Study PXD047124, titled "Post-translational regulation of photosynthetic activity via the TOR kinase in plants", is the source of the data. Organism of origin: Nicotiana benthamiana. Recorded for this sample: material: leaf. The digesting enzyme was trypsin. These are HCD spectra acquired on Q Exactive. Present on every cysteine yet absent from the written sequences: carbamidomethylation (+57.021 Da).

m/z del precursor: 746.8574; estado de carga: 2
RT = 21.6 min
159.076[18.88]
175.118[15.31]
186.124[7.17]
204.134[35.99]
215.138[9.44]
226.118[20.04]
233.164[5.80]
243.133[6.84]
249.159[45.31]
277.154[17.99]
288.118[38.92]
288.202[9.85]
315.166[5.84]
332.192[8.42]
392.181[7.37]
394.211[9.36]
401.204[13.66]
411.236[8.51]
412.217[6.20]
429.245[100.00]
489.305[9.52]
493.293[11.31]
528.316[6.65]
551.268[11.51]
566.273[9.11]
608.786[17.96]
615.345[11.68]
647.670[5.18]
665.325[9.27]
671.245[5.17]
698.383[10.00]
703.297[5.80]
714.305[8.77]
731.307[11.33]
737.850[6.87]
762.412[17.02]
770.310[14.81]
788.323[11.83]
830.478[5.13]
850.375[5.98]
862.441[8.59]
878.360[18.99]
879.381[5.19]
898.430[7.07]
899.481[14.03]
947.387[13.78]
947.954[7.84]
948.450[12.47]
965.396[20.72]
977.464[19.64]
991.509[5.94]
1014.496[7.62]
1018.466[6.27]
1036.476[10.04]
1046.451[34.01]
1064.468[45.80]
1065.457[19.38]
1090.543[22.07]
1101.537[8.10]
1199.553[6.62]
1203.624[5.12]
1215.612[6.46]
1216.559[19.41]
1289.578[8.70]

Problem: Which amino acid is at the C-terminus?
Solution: Lysine, written K.

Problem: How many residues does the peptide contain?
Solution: Its length is 13 residues.

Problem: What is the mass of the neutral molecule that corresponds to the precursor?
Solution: Applying (m/z − 1.00728) × 2 yields 1491.700 Da.

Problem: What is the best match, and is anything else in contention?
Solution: YLDSDHFSVPQGK
Confidence in the match: 99%

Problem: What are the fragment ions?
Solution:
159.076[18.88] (?)
175.118[15.31] (?)
186.124[7.17] (y2-H2O)
204.134[35.99] (y2)
215.138[9.44] (?)
226.118[20.04] (internal-PQ)
233.164[5.80] (?)
243.133[6.84] (?)
249.159[45.31] (a2)
277.154[17.99] (b2)
288.118[38.92] (?)
288.202[9.85] (?)
315.166[5.84] (y3-NH3)
332.192[8.42] (y3)
392.181[7.37] (b3)
394.211[9.36] (?)
401.204[13.66] (?)
411.236[8.51] (y4-H2O)
412.217[6.20] (y4-NH3)
429.245[100.00] (y4)
489.305[9.52] (?)
493.293[11.31] (?)
528.316[6.65] (y5)
551.268[11.51] (y10²⁺)
566.273[9.11] (?)
608.786[17.96] (y11²⁺)
615.345[11.68] (y6)
647.670[5.18] (?)
665.325[9.27] (y12²⁺)
671.245[5.17] (?)
698.383[10.00] (?)
703.297[5.80] (?)
714.305[8.77] (?)
731.307[11.33] (b6)
737.850[6.87] (precursor-H2O²⁺)
762.412[17.02] (y7)
770.310[14.81] (?)
788.323[11.83] (?)
830.478[5.13] (?)
850.375[5.98] (a7)
862.441[8.59] (?)
878.360[18.99] (b7)
879.381[5.19] (?)
898.430[7.07] (?)
899.481[14.03] (y8)
947.387[13.78] (b8-H2O)
947.954[7.84] (?)
948.450[12.47] (?)
965.396[20.72] (b8)
977.464[19.64] (?)
991.509[5.94] (?)
1014.496[7.62] (y9)
1018.466[6.27] (?)
1036.476[10.04] (a9)
1046.451[34.01] (b9-H2O)
1064.468[45.80] (b9)
1065.457[19.38] (?)
1090.543[22.07] (?)
1101.537[8.10] (y10)
1199.553[6.62] (?)
1203.624[5.12] (?)
1215.612[6.46] (?)
1216.559[19.41] (y11)
1289.578[8.70] (b11)

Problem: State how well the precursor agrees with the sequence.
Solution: That is an error of +0.6 ppm, since the calculated m/z is 746.8570.

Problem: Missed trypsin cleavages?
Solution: None.